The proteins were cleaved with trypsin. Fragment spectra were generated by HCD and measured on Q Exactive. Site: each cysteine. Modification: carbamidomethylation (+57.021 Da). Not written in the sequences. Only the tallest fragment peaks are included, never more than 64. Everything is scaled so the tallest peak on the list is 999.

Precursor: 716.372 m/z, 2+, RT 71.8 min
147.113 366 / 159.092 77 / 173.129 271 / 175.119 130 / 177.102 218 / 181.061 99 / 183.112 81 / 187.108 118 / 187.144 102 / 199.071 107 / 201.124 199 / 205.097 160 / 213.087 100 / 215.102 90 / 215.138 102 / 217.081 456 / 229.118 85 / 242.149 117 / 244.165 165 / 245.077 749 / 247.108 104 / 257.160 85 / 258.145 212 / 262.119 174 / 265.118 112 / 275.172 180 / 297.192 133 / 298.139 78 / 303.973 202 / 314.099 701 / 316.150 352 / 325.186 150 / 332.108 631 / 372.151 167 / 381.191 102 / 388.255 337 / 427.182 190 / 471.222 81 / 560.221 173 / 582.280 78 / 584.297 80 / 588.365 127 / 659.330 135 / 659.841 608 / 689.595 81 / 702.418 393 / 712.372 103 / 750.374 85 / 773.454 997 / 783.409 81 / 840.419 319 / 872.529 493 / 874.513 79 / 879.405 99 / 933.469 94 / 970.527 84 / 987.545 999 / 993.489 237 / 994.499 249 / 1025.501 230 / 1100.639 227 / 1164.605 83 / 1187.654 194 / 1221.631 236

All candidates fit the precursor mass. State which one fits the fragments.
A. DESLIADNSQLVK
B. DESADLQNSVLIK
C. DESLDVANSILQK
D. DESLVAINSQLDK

Option C. Count of matched b and y ions: 6 for A, 5 for B, 13 for C and 6 for D.

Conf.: confident
Interpreted peaks: y1 (147.113), int. SL-CO (173.129), int. SL-H2O (183.112), int. DV-CO (187.108), int. SL (201.124), int. DV (215.102), a2 (217.081), int. LD (229.118), int. LQ (242.149), b2 (245.077), y2-H2O (257.160), y2-NH3 (258.145), y2 (275.172), int. SLD-H2O (298.139), b3-H2O (314.099), int. SLD (316.150), b3 (332.108), y3 (388.255), b4-H2O (427.182), b5 (560.221), y5 (588.365), y6 (702.418), y7 (773.454), y8 (872.529), y9-NH3 (970.527), y9 (987.545), y10 (1100.639), y11 (1187.654)
Probably mixed in: GFGFGQGAGALVHSE, 2+, precursor 717.35. Ions: b2 (205.097), b3 (262.119), y3 (372.151), y4 (471.222), y9 (840.419), y11 (1025.501)